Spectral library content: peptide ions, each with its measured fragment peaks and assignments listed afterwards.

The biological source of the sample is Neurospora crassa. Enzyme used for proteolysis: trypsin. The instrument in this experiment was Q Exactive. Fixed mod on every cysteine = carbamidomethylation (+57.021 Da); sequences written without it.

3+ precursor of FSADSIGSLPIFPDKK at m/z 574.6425
104.0530(4.5%)
110.0710(15.5%)
120.0810(100.0%) <immonium F>
129.1020(43.6%) <y1-H2O>
130.0650(7.6%)
130.0860(6.1%) <y1-NH3>
131.0810(4.3%)
136.0760(17.4%)
141.1020(5.7%)
147.1130(15.6%) <y1>
155.1180(5.1%)
157.1330(4.4%)
159.0760(8.7%)
159.0910(19.1%)
159.1130(4.3%)
162.0910(8.7%)
171.0910(5.3%)
173.1290(14.5%)
175.1190(15.1%)
183.1130(9.5%)
183.1490(23.8%)
185.1280(6.0%)
187.0710(4.2%)
199.1800(9.3%)
200.1390(42.4%)
201.1230(10.9%)
207.1130(19.1%) <a2>
211.1440(15.3%)
213.0860(4.6%)
217.0980(7.6%) <b2-H2O>
217.1330(6.9%)
226.1190(5.6%)
228.1340(13.6%)
229.1550(5.7%)
233.1650(8.4%)
235.1060(10.1%) <b2>
240.1330(5.4%) <int(SIG-H2O)>
243.1700(10.3%)
245.1290(4.9%)
254.1500(5.7%)
256.0920(4.5%)
257.1490(4.9%)
257.1970(4.1%) <y2-H2O>
258.1440(12.7%) <int(SIG)>
261.1590(4.9%)
263.1390(8.3%)
274.1000(7.1%)
275.2070(20.6%) <y2>
341.1820(21.0%) <int(PDK)>
343.1240(4.7%)
360.1550(6.3%) <int(FPD)>
422.7500(5.3%) <y7++>
487.2880(31.3%) <y4>
488.2440(4.6%)
570.2890(4.6%) <int(PIFPD)>
616.3390(4.9%) <y5-H2O>
634.3550(19.2%) <y5>
747.4300(4.9%) <y6>
753.3640(5.3%)
810.3870(33.4%)
844.4910(32.3%) <y7>
893.4690(4.1%)
923.4720(38.4%)
1101.6260(6.3%) <y10>
How sure: 0.99

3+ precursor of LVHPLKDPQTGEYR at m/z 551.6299
102.0550(7.2%) <immonium E>
104.0530(6.7%)
110.0720(100.0%) <immonium H>
115.0870(7.8%)
120.0810(5.5%)
129.1020(75.0%)
130.0860(10.1%)
136.0760(10.4%) <immonium Y>
147.1130(18.9%)
158.0920(7.5%) <y1-NH3>
166.0610(4.9%)
166.1130(5.0%)
173.1280(5.6%)
175.1190(23.6%) <y1>
183.1490(26.2%) <int(PL-CO)>
185.1650(17.5%) <a2>
187.0900(13.8%)
211.1440(10.8%) <int(PL)>
213.0860(5.5%) <int(DP)>
215.1380(15.1%) <b4-H2O++>
226.1190(17.6%) <int(PQ)>
235.0930(6.8%)
235.1190(9.0%) <int(HP)>
242.1860(5.6%) <int(LK)>
243.1330(8.0%)
244.1650(6.0%)
265.1290(5.1%)
310.1760(6.3%)
321.1540(4.9%) <y2-NH3>
330.1930(7.8%)
332.2070(12.8%) <b3-H2O>
338.1820(23.9%) <y2>
339.2390(10.5%) <int(PLK)>
350.2180(22.2%) <b3>
355.1600(5.0%)
388.1740(6.5%)
417.1950(6.6%) <y7-NH3++>
420.2540(16.4%)
425.7020(8.8%) <y7++>
436.2530(6.3%)
454.2650(13.2%) <int(PLKD)>
485.3490(7.9%)
506.2160(5.5%)
523.2440(74.1%)
555.2760(4.9%)
573.3110(5.8%)
625.2950(27.1%) <y5>
652.3330(10.9%) <y11++>
685.3150(8.6%)
704.3510(5.6%)
713.4250(6.2%)
736.3220(8.5%) <y6-NH3>
742.4490(10.5%)
753.3460(6.7%) <y6>
754.3610(5.2%)
798.4350(9.0%)
833.3860(5.6%) <y7-NH3>
839.4960(13.0%)
850.4040(59.4%) <y7>
857.4940(6.9%)
859.3750(11.8%)
890.4390(4.9%)
965.4320(10.8%) <y8>
1093.5190(6.3%) <y9>
How sure: 0.99

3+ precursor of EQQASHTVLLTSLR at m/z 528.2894
101.0710(35.8%) <immonium Q>
102.0550(35.9%) <a1>
110.0720(100.0%) <immonium H>
116.0710(8.1%)
120.0810(67.9%)
129.0660(75.7%)
129.1020(78.4%)
130.0860(21.0%)
136.0760(55.3%)
143.1180(14.5%)
147.0760(14.9%)
147.1130(32.9%)
155.0810(29.5%)
158.0920(8.7%) <y1-NH3>
171.1130(15.3%)
173.1290(24.0%)
175.1190(96.8%) <y1>
184.0740(26.3%)
185.1640(41.3%)
187.1440(8.1%)
197.1290(23.7%)
201.1230(17.9%)
212.1020(30.7%)
213.1600(19.8%)
215.1390(33.8%)
225.0990(27.4%)
239.1140(20.1%)
240.0980(59.1%) <b2-H2O>
242.1500(16.3%)
260.1970(22.7%)
268.1650(55.9%)
271.1760(27.3%) <y2-NH3>
284.1600(8.9%)
288.2020(8.2%) <y2>
294.1810(25.2%)
296.1600(12.2%)
351.1290(19.4%)
353.2530(14.3%)
368.1540(34.8%) <b3-H2O>
375.2340(34.1%) <y3>
379.1700(8.3%)
381.2100(13.3%)
476.2820(93.5%) <y4>
508.2160(8.8%)
511.3310(34.1%)
512.3170(20.7%)
530.2680(8.7%)
560.3100(30.8%)
589.2770(8.0%)
589.3650(70.3%) <y5>
590.3610(18.7%)
654.8710(9.2%) <y12-NH3++>
673.4010(31.1%)
702.4510(72.1%) <y6>
744.4330(17.6%)
764.3290(14.8%) <b7-H2O>
801.5200(42.1%) <y7>
815.4650(24.9%)
845.3820(15.1%)
846.3940(20.2%)
884.5510(7.9%) <y8-H2O>
896.4730(8.1%)
902.5700(46.3%) <y8>
903.5550(23.0%)
How sure: 0.99

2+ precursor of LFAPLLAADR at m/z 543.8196
101.0710(5.4%)
104.0530(4.5%)
110.0720(17.0%)
115.0870(3.8%)
120.0810(100.0%) <immonium F>
129.1020(20.5%)
130.0650(3.8%)
130.0870(5.0%)
136.0760(16.6%)
141.1020(7.1%) <int(AP-CO)>
147.1130(7.0%)
157.1330(4.6%) <int(LA-CO)>
158.0920(5.6%) <y1-NH3>
159.0910(7.0%)
169.0970(10.7%) <int(AP)>
171.1490(5.6%)
173.1290(7.3%)
175.1190(51.8%) <y1>
183.1490(31.8%) <int(PL-CO)>
185.1290(4.9%) <int(LA)>
185.1650(43.0%)
191.1170(3.8%)
199.1440(4.8%)
199.1800(6.9%) <int(LL-CO)>
201.1240(4.9%)
211.1440(24.1%) <int(PL)>
213.1600(33.6%)
219.1490(3.9%)
227.1750(3.9%) <int(LL)>
229.1180(3.6%)
233.1650(79.0%) <a2>
239.1510(5.1%)
240.1340(8.4%)
245.0750(8.9%)
260.1060(6.5%)
260.1960(8.6%)
261.1590(49.7%) <b2>
273.1190(3.8%) <y2-NH3>
282.1810(6.7%) <int(APL)>
312.2290(6.3%)
313.2300(7.8%)
324.2280(8.8%) <int(PLL)>
331.2080(6.9%)
332.1960(3.6%) <b3>
358.1590(10.2%)
361.1820(7.2%) <y3>
367.2700(3.7%)
370.2430(3.9%)
378.2240(10.4%) <y7++>
395.2650(7.1%) <int(APLL)>
415.1920(3.9%) <y4-NH3>
432.2200(26.4%) <y4>
472.3270(4.4%)
658.3870(26.7%) <y6>
688.3930(4.1%)
738.4160(4.6%) <y7-NH3>
755.4400(69.0%) <y7>
759.4330(7.9%)
809.4460(3.9%) <y8-NH3>
826.4770(36.3%) <y8>
872.5220(5.3%)
873.5200(5.5%)
876.4480(5.6%)
973.5420(7.6%) <y9>
How sure: 0.99

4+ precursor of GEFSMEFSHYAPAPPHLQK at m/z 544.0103
101.0710(8.2%) <immonium Q>
102.0560(12.4%) <immonium E>
103.0540(4.2%)
104.0530(14.1%) <immonium M>
110.0720(22.4%) <immonium H>
117.1020(6.5%)
120.0810(100.0%) <immonium F>
124.0390(6.9%)
129.1020(23.5%) <y1-H2O>
130.0870(7.8%) <y1-NH3>
136.0760(28.3%) <immonium Y>
141.0660(23.2%)
141.1020(6.3%)
143.0810(14.4%)
147.1130(10.6%) <y1>
157.1330(22.2%)
159.0760(26.8%) <a2>
159.0910(4.1%)
162.0910(4.4%)
169.0970(5.6%)
175.1190(4.4%)
185.1280(49.3%)
187.0720(17.1%) <b2>
187.1080(6.2%)
191.0840(8.5%)
197.1280(7.6%)
199.1810(8.8%)
204.1340(3.8%)
207.1120(12.9%)
215.1390(4.3%)
227.1750(5.1%)
228.1340(51.6%)
233.1490(5.7%)
235.1160(6.0%)
239.1750(6.1%)
242.1500(45.2%)
243.1330(36.3%)
251.1020(4.7%)
251.1490(5.2%)
260.1600(29.1%)
275.1710(4.3%) <y2>
283.1430(6.6%)
284.1960(16.7%)
301.2240(5.3%)
313.1870(5.0%)
341.2180(4.4%)
342.2020(7.9%)
359.2290(13.0%)
360.2100(7.4%) <y6++>
388.2540(5.9%) <y3>
412.2560(5.1%)
434.2390(4.4%)
525.3090(5.5%) <y4>
622.3690(11.9%) <y5>
638.3470(6.1%)
719.2950(2.7%)
719.4180(29.2%) <y6>
754.3840(4.3%)
812.4740(4.5%)
861.4460(4.1%)
866.3460(2.7%)
887.5100(11.3%) <y8>
901.4560(6.5%)
958.5340(6.6%) <y9>
How sure: 0.99